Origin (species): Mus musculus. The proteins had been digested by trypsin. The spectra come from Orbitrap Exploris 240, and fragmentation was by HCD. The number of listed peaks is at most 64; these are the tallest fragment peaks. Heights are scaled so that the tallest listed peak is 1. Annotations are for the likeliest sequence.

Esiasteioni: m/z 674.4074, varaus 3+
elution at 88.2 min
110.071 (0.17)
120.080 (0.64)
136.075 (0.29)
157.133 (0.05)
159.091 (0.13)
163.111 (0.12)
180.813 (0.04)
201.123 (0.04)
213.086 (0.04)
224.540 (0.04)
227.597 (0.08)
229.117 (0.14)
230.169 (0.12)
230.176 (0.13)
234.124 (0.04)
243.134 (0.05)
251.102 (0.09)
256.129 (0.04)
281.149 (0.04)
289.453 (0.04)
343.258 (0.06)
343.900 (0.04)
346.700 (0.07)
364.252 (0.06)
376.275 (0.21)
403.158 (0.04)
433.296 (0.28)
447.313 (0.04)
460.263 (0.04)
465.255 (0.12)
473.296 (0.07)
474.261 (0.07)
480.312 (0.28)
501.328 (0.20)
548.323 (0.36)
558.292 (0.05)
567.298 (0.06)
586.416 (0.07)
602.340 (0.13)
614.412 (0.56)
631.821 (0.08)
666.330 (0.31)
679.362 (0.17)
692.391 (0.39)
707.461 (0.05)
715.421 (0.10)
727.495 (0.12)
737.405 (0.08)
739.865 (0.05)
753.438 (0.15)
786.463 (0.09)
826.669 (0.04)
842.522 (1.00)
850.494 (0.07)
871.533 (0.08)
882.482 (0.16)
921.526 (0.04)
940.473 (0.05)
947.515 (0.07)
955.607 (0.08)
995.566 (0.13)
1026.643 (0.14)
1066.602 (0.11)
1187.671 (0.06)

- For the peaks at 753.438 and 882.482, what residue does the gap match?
  The residue matching the gap of 129.044 is glutamate (E), residue mass 129.043.

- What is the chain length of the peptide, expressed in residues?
  Length: 14 residues.

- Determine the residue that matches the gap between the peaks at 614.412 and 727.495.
  The residue mass of leucine or isoleucine (L/I) is 113.084, which matches the gap of 113.083.

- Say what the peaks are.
  136.075 [immonium Y], 230.169 [tag ion], 281.149 [y2], 343.258 [b1], 501.328 [b3], 586.416 [a4], 602.340 [EK(tmt)D internal], 614.412 [b4], 715.421 [LEK(tmt)D internal], 727.495 [b5], 753.438 [y4], 842.522 [b6], 882.482 [y5], 955.607 [b7], 995.566 [y6], 1026.643 [b8], 1066.602 [y7]

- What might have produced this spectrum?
  (tmt)-LTGLLDLALEK(tmt)DYV (prob. 90%)

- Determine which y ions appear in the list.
  y2, y4, y5, y6 and y7.

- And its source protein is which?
  Pancreatic alpha-amylase 2a5 (Amy2a5, P00688), residues 174 to 187 (other genes whose proteins hold it: 2).

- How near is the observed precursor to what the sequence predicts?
  A theoretical m/z of 674.4027 puts the error at +7.0 ppm.

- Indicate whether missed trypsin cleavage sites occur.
  Missed cleavages: 1; C-terminal to K11.